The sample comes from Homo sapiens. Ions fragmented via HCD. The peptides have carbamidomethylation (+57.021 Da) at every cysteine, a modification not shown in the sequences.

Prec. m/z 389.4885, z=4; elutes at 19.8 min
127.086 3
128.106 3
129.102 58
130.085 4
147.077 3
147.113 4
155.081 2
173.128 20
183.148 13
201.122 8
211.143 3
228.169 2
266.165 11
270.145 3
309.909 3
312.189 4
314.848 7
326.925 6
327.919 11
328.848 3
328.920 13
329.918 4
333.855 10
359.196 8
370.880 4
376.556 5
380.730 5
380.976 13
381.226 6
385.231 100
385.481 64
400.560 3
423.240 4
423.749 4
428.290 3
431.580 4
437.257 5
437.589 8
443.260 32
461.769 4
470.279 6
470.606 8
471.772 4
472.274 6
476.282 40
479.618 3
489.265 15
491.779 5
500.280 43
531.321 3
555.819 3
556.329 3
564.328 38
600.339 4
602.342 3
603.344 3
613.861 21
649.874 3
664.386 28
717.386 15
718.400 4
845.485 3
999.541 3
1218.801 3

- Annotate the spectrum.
  int(GP-CO) 127.086, y1-H2O 129.102, y1-NH3 130.085, y1 147.113, int(GP) 155.081, int(VT-CO) 173.128, int(VT) 201.122, b2-NH3 211.143, b2 228.169, y4^2 266.165, b3-NH3 312.189, y8^3 314.848, y9^3 333.855, y6^2 359.196, y10^3 376.556, y7^2 423.240, b4 428.290, b12^3 437.257, y12^3 443.260, b13^3 470.279, y8^2 471.772, y13^3 476.282, y9^2 500.280, y4 531.321, y10-NH3^2 555.819, y10^2 564.328, y11^2 613.861, y12^2 664.386, y6 717.386, y7 845.485, y9 999.541

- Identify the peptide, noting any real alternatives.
  - KVTVKGPKGEERVK, firm, 99%

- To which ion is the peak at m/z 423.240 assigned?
  The ion at m/z 423.240 is y7^2, corresponding to the last 7 residues (KGEERVK), charge 2+.